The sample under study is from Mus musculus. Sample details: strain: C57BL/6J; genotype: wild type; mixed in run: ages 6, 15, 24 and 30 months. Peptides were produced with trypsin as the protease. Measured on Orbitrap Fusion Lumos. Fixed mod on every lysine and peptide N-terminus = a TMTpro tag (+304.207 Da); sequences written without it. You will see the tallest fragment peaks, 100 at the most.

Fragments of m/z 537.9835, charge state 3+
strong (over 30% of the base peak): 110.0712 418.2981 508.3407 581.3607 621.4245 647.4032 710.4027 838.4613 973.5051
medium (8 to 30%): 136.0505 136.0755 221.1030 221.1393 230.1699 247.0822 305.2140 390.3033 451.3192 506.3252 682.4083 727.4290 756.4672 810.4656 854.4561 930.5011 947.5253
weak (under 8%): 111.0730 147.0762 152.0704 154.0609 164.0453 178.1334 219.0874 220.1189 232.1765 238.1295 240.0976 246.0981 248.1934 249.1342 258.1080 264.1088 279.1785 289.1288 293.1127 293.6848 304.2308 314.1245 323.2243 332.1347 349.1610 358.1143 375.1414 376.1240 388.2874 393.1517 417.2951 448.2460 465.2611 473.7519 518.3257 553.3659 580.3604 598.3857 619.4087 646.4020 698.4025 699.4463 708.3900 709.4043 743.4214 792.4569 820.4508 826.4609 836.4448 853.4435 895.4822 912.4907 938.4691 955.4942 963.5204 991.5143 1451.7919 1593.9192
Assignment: LYEQH(+15.99)LGK
Estimated probability: 0.75
Measured neutral mass: 1610.929 Da
Identified fragments:
y1 451.3192
y2 508.3407
y3 621.4245
b1 418.2981
b2 581.3607
b3 710.4027
b4 838.4613
b5 991.5143
y4-H2O 756.4672
b4-H2O 820.4508
b5-H2O 973.5051
a1 390.3033
a2 553.3659
a3 682.4083
a4 810.4656
a5 963.5204
internal-EQ-H2O 240.0976
internal-EQ 258.1080
internal-YE 293.1127
immonium H 110.0712
immonium Y 136.0755
tag ion 305.2140
immonium H M+1 111.0730